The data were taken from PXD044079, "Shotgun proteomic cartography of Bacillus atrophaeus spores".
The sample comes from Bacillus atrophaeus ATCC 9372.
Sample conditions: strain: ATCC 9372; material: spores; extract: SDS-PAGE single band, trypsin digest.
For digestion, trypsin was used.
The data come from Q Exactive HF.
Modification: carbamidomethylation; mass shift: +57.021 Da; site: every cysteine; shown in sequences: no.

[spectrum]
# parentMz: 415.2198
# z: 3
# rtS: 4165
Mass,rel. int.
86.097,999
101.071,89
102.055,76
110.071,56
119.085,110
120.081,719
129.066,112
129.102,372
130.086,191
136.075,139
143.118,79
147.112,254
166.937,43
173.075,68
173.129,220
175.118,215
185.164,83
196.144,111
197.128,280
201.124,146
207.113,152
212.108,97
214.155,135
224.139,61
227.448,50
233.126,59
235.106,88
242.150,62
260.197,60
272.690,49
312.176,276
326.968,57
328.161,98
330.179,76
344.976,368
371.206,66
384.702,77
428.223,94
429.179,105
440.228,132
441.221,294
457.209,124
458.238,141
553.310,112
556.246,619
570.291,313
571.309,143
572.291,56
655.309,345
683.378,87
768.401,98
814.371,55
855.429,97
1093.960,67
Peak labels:
* 175.118 = y1+
* 312.176 = y2+
* 441.221 = y3+
* 556.246 = y4+
* 655.309 = y5+
* 328.161 = y5++
* 768.401 = y6+
* 384.702 = y6++
* 855.429 = y7+
* 428.223 = y7++
* 242.150 = b2+
* 212.108 = y3-H2O++
* 224.139 = b2-H2O+
* 371.206 = b3-H2O+
* 458.238 = b4-H2O+
* 101.071 = a1+
* 214.155 = a2+
* 173.129 = int SL-CO
* 201.124 = int SL
* 207.113 = int FS-CO
* 235.106 = int FS
* 86.097 = L/I immonium
* 102.055 = E immonium
* 110.071 = H immonium
* 120.081 = F immonium
Proposed peptide: QIFSLVDEHR (prob. 0.99)
Mods: none
Molecular formula: C55H86N16O17
Monoisotopic mass: 1242.6357 Da
Precursor mass error: +1.5 ppm
Bond coverage: 8 of 9
Stretches of unproven order: Q1-I2